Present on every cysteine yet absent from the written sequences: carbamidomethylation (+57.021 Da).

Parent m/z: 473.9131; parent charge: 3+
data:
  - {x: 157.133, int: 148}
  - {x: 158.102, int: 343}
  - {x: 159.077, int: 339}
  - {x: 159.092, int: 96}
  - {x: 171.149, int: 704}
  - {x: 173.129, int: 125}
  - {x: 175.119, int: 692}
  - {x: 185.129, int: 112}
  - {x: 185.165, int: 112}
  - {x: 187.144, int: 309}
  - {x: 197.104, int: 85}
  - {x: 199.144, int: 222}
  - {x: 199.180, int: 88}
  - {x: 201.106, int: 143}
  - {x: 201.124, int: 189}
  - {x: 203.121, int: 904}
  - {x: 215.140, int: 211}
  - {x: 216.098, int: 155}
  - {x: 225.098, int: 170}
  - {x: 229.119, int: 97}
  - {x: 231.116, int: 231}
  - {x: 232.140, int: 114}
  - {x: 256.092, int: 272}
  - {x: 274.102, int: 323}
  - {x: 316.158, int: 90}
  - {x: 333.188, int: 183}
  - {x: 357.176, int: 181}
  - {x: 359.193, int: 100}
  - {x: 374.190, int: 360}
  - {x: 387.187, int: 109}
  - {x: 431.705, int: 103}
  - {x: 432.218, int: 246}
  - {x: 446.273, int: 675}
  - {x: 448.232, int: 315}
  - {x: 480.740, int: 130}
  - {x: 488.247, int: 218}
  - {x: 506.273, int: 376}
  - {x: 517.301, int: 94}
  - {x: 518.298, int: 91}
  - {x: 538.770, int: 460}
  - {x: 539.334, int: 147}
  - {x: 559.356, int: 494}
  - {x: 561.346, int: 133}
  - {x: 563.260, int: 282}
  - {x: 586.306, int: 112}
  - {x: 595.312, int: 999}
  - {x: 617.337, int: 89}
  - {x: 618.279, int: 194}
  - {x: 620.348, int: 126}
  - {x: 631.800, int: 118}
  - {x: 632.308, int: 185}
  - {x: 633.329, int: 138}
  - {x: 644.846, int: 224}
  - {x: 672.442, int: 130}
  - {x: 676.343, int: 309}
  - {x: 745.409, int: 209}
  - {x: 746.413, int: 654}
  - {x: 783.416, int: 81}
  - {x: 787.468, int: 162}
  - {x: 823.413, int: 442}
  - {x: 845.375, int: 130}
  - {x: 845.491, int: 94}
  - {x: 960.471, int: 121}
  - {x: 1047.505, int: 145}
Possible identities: {"MVLTIDEEGRTR": "98%"}
Calculated monoisotopic mass: 1418.7188 Da
Matched intensity: 28%
Backbone bonds with an ion: 7 of 11
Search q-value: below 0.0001
Protein: Efflux transporter, RND family, MFP subunit (SPO1497, Q5LTB7)
Protein positions: 48-59
Order not shown by the fragments: E7-T11
Identified fragments: 175.119 (y1+); 374.190 (y6++); 431.705 (y7++); 488.247 (y8++); 538.770 (y9++); 595.312 (y10++); 644.846 (y11++); 231.116 (b2+); 845.375 (y7-NH3+); 586.306 (y10-H2O++); 203.121 (a2+)
Further peaks fit a co-eluting peptide: SASQSHFIDLCR (3+, m/z 474.23): 159.077 (b2+); 448.232 (y3+); 563.260 (y4+); 676.343 (y5+); 823.413 (y6+); 960.471 (y7+); 1047.505 (y8+)

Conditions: Organisms in this study: Alteromonas macleodii and Ruegeria pomeroyi DSS-3. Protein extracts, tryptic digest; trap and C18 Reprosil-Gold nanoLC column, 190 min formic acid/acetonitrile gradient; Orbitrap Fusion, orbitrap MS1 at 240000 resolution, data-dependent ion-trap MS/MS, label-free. The sample: strain: DSS-3; material: cells; medium: glucose + acetate. Digestion was done with trypsin. Data were collected on Orbitrap Fusion.